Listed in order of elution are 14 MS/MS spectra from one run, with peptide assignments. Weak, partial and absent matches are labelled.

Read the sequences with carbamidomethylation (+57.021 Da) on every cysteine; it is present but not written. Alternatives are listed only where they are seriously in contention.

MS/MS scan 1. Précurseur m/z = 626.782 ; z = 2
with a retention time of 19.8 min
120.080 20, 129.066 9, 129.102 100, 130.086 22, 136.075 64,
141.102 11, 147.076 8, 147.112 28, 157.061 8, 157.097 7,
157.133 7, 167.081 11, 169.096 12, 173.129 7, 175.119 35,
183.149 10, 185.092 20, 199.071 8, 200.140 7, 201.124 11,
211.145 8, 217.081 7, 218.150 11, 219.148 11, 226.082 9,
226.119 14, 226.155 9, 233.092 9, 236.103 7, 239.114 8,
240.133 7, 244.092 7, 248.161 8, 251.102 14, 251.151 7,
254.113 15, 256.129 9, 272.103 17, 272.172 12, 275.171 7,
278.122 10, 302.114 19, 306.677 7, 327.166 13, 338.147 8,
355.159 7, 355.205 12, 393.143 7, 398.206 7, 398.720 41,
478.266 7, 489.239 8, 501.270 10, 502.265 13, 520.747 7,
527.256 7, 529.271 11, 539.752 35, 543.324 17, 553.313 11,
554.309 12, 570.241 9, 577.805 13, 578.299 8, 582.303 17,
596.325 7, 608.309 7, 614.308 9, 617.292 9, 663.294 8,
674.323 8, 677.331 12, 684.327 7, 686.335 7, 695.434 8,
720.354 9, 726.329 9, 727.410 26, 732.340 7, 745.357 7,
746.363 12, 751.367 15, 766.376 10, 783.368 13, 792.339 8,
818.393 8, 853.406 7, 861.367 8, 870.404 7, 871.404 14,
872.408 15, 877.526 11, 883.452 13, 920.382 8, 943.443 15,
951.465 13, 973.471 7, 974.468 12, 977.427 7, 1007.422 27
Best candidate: no peptide assigned

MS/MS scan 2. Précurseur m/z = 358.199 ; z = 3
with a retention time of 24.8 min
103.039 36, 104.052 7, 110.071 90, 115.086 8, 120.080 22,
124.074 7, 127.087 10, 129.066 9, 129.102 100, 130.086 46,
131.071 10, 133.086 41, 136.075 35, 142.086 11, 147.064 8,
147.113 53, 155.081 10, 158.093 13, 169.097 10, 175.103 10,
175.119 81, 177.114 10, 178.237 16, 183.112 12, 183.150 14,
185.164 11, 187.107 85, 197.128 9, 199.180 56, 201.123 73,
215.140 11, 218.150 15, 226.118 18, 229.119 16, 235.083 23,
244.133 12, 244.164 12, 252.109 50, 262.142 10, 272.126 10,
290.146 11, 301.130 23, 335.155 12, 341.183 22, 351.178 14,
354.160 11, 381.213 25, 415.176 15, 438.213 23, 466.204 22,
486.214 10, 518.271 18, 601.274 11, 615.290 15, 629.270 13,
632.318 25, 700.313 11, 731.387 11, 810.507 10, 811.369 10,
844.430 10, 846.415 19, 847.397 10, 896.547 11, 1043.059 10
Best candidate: LIDVNHYAK (secure, 99%)
Peak assignments: 147.113 y1+, 218.150 y2+, 381.213 y3+, 518.271 y4+, 632.318 y5+, 731.387 y6+, 846.415 y7+, 129.102 y1-H2O+, 130.086 y1-NH3+, 201.123 y2-NH3+, 615.290 y5-NH3+, 199.180 a2+, 351.178 int(VNH), 415.176 int(NHY), 466.204 int(DVNH), 486.214 int(NHYA), 110.071 imm H, 136.075 imm Y

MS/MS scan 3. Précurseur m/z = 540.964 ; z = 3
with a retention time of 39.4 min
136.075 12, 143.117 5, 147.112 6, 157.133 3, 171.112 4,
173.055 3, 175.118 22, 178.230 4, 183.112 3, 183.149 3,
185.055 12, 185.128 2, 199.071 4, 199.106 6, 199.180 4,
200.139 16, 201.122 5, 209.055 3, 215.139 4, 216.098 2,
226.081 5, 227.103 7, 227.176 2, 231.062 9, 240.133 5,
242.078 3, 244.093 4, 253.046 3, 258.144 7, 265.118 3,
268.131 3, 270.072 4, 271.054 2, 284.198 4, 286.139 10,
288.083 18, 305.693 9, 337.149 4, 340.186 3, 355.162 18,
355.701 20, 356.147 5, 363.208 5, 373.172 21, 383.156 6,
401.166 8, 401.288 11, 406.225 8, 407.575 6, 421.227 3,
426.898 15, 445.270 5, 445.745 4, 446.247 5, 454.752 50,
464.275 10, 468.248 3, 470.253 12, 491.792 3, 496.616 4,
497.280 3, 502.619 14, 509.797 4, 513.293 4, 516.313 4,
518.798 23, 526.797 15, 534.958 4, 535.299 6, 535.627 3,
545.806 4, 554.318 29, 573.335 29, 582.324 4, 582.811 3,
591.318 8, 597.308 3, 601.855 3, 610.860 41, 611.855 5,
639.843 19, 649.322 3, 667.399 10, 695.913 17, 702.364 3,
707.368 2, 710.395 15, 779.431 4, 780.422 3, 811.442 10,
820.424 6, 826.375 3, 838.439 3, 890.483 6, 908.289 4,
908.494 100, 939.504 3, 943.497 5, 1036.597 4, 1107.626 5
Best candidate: no peptide assigned

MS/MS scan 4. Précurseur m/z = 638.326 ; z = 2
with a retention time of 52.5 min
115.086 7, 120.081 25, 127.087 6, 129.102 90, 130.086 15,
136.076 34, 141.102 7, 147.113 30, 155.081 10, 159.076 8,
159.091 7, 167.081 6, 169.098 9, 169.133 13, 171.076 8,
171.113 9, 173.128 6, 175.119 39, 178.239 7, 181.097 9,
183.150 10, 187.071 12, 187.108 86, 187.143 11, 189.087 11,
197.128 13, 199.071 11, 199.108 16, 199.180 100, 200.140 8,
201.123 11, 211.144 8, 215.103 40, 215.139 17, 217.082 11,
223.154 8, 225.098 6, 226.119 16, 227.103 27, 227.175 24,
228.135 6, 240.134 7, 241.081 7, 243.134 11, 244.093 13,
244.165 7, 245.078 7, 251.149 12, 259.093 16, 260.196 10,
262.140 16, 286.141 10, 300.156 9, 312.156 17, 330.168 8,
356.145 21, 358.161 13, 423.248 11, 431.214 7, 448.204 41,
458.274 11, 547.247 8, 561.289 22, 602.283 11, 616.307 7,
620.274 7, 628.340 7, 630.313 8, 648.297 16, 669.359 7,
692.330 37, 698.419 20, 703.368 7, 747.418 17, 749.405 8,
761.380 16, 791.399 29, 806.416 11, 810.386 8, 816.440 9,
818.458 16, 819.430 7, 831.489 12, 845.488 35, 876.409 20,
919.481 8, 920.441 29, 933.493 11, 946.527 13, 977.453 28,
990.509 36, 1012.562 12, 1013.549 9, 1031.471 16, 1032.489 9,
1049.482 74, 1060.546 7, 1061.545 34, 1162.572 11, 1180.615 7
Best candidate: LIEEVMIGEDK (probable, 90%)
Peak assignments: 147.113 y1+, 262.140 y2+, 448.204 y4+, 561.289 y5+, 692.330 y6+, 791.399 y7+, 920.441 y8+, 1049.482 y9+, 1162.572 y10+, 227.175 b2+, 129.102 y1-H2O+, 130.086 y1-NH3+, 1031.471 y9-H2O+, 199.180 a2+, 358.161 int(EEV)
Probable second peptide in the scan: DALTDLTGDAER, 2+, precursor 638.80. Ions: 175.119 y1+, 187.071 b2+, 300.156 b3+, 547.247 y5+, 648.297 y6+, 761.380 y7+, 876.409 y8+, 977.453 y9+

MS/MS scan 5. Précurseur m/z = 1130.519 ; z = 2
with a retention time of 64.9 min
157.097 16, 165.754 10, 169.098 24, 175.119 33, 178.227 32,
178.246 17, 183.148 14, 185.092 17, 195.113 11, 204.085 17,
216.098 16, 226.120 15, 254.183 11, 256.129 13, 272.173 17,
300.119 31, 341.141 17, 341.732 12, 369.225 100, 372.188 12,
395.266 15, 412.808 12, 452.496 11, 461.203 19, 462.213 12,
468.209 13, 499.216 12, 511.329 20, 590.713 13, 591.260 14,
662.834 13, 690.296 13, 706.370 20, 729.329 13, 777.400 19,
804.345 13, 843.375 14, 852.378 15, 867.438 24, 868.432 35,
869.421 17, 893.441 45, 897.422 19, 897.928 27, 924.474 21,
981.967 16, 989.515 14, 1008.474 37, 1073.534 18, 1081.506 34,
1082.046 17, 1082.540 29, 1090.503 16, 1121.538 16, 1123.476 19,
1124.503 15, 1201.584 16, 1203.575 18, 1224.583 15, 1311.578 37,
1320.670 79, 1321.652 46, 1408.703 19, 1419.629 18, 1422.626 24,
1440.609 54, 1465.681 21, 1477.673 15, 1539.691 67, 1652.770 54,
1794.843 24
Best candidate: unassigned

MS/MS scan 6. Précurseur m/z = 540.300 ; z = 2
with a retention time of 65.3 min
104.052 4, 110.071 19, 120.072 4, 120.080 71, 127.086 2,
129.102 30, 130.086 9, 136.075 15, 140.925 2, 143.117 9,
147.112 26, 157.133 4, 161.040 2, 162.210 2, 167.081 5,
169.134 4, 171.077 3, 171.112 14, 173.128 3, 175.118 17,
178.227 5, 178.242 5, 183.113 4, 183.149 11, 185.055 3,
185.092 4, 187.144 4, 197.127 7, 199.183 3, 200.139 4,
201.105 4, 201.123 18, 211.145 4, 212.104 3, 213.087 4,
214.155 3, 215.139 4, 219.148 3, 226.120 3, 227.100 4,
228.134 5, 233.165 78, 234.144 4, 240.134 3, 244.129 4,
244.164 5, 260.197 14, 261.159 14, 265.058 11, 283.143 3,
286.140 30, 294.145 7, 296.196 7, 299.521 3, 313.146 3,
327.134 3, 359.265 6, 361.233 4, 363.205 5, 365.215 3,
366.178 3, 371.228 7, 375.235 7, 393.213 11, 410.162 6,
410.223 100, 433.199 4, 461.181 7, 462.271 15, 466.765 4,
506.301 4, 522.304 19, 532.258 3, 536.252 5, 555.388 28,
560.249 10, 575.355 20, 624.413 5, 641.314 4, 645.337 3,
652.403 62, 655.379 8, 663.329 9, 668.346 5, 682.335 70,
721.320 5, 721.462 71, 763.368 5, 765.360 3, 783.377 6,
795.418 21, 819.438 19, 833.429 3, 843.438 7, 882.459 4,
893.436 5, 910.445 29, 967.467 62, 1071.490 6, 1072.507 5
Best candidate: FLPS(+79.97)PVVIK (probable, 95%)
Peak assignments: 147.112 y1+, 260.197 y2+, 359.265 y3+, 555.388 y5+, 819.438 y7+, 410.223 y7++, 466.765 y8++, 261.159 b2+, 129.102 y1-H2O+, 130.086 y1-NH3+, 624.413 y6-H3PO4+, 721.462 y7-H3PO4+, 361.233 y7-H3PO4++, 233.165 a2+, 296.196 int(PVV), 461.181 int(PS(+79.97)PV), 560.249 int(PS(+79.97)PVV), 120.080 imm F
Probable second peptide in the scan: LGDICFSLR, 2+, precursor 540.78. Ions: 171.112 b2+, 175.118 y1+, 286.140 b3+, 375.235 y3+, 522.304 y4+, 682.335 y5+, 795.418 y6+, 910.445 y7+, 967.467 y8+

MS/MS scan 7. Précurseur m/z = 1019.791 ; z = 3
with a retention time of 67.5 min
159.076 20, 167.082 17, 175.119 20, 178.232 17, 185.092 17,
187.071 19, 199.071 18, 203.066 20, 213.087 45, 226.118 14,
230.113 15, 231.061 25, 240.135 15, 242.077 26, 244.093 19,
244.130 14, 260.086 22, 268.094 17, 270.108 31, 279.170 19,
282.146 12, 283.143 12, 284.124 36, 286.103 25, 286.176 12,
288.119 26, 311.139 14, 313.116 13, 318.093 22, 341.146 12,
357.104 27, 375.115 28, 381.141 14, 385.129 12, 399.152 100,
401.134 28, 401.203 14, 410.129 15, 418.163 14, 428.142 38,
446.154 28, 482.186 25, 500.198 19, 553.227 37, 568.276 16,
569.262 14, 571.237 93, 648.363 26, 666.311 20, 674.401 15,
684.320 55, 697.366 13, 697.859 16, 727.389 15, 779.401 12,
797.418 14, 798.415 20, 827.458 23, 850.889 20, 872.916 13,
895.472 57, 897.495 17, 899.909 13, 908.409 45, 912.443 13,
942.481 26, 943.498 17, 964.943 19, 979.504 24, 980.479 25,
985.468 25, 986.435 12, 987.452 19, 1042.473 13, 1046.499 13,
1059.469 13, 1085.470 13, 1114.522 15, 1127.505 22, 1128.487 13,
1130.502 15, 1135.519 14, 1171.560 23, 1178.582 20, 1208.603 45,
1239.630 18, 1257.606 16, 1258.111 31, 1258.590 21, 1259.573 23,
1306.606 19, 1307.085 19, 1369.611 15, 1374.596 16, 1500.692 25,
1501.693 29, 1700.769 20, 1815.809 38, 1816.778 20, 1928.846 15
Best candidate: unknown

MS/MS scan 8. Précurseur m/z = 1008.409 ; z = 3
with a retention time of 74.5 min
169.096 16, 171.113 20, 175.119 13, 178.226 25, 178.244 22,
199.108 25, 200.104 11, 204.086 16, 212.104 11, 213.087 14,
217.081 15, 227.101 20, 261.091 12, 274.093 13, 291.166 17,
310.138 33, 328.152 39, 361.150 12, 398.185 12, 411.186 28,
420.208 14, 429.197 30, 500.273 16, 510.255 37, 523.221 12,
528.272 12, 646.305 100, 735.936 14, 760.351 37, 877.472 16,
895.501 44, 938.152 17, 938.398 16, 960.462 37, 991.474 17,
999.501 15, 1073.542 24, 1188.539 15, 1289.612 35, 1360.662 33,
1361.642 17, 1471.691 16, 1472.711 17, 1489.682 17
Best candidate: unidentified

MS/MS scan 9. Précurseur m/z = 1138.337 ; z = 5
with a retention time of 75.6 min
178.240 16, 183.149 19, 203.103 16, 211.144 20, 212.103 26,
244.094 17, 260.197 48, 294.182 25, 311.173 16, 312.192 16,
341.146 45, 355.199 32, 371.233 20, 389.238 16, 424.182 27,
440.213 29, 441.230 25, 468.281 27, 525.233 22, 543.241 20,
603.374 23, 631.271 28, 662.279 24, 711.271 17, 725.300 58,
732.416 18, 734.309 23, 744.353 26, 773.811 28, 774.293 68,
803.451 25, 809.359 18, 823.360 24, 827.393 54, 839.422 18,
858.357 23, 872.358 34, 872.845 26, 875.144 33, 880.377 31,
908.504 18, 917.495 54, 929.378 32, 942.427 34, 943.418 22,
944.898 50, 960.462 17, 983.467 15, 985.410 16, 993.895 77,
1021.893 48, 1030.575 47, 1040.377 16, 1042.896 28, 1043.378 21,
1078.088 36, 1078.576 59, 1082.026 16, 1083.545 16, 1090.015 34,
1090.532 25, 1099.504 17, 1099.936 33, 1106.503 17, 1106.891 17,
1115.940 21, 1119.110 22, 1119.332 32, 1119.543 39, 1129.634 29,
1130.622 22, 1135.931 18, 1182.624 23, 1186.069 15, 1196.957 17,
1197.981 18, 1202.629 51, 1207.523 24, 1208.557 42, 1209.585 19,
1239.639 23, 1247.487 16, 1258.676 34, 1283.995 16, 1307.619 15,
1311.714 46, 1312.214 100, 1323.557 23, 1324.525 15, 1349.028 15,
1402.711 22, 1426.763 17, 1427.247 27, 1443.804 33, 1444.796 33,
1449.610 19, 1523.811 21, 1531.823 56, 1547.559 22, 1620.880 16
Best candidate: no reliable match

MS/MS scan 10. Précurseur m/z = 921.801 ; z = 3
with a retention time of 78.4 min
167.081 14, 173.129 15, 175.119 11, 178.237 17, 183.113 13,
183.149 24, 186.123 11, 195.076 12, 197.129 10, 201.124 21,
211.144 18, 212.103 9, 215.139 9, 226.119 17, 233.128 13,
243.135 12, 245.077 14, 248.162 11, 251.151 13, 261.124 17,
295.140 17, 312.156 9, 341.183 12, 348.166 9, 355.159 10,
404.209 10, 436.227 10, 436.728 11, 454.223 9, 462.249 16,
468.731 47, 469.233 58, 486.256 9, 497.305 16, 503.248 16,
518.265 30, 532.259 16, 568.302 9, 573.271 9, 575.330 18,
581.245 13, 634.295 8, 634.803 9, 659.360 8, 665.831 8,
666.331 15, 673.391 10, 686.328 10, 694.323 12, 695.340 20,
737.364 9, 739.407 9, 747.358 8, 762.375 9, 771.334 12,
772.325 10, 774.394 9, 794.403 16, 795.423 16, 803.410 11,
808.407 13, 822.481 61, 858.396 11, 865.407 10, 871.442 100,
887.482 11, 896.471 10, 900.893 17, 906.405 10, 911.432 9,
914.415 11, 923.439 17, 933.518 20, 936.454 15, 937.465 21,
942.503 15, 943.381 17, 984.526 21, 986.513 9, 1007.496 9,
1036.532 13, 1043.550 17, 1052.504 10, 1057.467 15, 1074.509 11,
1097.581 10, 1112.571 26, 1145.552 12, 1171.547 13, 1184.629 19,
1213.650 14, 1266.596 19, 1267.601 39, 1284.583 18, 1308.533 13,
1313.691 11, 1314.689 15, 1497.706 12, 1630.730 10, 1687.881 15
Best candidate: unknown

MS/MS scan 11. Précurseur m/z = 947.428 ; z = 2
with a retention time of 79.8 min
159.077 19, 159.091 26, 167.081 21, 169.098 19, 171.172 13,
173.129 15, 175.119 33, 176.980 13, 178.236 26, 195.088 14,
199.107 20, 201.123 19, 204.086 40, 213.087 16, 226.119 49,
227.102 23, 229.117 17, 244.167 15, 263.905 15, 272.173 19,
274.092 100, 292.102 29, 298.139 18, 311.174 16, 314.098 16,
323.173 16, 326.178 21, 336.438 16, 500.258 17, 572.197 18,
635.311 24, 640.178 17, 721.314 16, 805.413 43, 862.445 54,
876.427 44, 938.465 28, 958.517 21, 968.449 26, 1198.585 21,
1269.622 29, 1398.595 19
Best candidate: none found

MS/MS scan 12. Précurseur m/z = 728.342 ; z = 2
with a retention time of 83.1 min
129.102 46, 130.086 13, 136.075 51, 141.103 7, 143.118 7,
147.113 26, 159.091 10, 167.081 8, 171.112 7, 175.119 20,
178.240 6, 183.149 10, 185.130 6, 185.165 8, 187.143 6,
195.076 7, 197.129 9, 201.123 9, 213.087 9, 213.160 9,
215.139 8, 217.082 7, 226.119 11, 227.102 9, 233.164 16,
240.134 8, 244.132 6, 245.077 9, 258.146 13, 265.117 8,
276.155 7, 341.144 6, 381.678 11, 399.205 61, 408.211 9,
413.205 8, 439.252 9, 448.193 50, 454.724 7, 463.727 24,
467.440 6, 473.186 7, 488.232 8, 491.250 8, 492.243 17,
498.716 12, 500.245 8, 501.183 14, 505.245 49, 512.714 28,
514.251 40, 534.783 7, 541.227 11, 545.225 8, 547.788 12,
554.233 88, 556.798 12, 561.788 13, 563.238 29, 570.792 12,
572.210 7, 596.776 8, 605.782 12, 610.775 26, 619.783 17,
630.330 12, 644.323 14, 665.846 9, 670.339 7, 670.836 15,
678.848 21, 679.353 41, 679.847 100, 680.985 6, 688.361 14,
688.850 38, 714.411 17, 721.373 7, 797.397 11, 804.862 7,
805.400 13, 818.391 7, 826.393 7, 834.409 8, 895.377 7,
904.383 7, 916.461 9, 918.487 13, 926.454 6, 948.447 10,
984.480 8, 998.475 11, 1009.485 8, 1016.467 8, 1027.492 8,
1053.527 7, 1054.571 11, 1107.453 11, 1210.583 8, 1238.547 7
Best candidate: none found

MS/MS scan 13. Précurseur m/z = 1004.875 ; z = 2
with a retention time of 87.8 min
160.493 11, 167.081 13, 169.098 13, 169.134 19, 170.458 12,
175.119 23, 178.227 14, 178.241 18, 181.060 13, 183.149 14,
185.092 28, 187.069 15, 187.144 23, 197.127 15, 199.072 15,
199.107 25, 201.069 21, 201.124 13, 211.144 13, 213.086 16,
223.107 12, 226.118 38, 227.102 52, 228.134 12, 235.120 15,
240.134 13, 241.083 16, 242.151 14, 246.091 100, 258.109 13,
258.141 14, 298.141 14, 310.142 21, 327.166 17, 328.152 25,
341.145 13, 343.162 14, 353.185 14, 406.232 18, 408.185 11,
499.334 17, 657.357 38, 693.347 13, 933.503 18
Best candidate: unassigned

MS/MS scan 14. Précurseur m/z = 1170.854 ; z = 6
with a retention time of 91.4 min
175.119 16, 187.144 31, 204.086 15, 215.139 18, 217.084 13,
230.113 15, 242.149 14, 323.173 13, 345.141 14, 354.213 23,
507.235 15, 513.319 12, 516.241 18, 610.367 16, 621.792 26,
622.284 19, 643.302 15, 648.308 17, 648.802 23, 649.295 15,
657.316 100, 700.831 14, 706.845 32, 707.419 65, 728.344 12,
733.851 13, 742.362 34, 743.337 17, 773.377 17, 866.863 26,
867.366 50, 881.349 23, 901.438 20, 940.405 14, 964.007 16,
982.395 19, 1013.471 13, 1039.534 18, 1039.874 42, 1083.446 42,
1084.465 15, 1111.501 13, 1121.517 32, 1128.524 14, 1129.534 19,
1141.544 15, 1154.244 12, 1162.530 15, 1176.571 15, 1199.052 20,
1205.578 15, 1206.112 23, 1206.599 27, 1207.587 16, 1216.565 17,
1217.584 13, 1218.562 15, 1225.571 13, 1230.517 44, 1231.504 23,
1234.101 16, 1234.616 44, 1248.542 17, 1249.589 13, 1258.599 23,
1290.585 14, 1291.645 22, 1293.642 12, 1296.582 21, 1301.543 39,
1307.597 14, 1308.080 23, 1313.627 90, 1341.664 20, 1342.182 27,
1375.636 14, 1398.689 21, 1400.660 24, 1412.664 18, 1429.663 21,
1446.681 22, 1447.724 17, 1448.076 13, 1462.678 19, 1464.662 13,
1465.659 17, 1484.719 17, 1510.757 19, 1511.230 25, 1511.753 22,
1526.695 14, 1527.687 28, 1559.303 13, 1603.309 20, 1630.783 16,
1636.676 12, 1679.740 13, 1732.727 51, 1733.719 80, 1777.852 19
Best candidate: no confident match

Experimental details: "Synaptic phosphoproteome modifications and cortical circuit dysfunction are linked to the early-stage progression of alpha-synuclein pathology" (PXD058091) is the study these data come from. Sample: Mus musculus. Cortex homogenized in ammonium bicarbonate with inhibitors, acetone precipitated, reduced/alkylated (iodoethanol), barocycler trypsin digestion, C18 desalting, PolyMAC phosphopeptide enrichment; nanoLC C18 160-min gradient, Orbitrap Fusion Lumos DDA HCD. Experimental condition: strain: C57; material: sensorimotor cortex homogenate; treatment: alpha-synuclein preformed fibrils; time: 3 months post-injection; extract: phosphopeptide enrichment (PolyMAC). Proteolysis: trypsin. Spectra from Orbitrap Fusion Lumos, fragmentation method HCD.